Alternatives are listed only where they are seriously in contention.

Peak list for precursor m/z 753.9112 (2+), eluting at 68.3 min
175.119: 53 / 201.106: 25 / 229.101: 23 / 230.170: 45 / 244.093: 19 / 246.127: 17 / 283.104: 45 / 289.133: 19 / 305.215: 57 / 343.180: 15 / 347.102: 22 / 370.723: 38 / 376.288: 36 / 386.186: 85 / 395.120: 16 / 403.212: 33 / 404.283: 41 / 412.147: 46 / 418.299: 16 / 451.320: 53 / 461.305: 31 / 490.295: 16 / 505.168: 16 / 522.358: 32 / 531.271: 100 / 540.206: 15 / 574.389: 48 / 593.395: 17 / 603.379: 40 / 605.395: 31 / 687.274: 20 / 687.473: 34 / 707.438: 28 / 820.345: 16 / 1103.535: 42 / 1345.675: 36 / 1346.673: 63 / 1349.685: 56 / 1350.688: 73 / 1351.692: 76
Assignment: (+304.21)-VGLIC(+57.02)EGAPMR
Est. probability: 99%
Modified residues: a TMTpro tag on the N-terminus and carbamidomethylation on C5; Calculated mass: 1505.8019 Da; Precursor mass error: +3.9 ppm; Share of listed intensity explained: 41%; Bonds covered: 7 of 10; Protein: Aminomethyltransferase (Amt, Q5XI85); Measured neutral mass: 1505.808 Da; Order taken from the database: C5-E6, G7-A8, P9-M10
Marked peaks: 175.119: y1, 289.133: y2-NH3, 305.215: whole tag, 347.102: internal C(+57.02)EG, 376.288: a1, 386.186: y3-NH3, 403.212: y3, 404.283: b1, 461.305: b2, 531.271: y5, 574.389: b3, 687.473: b4, 820.345: y7, 1103.535: y10

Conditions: The biological material was derived from Rattus norvegicus. Conditions of this sample: strain: Wistar (RjHan:WI), male; material: liver; fraction: 1. The peptides result from digestion with trypsin. Instrument: Q Exactive HF; fragmentation: HCD.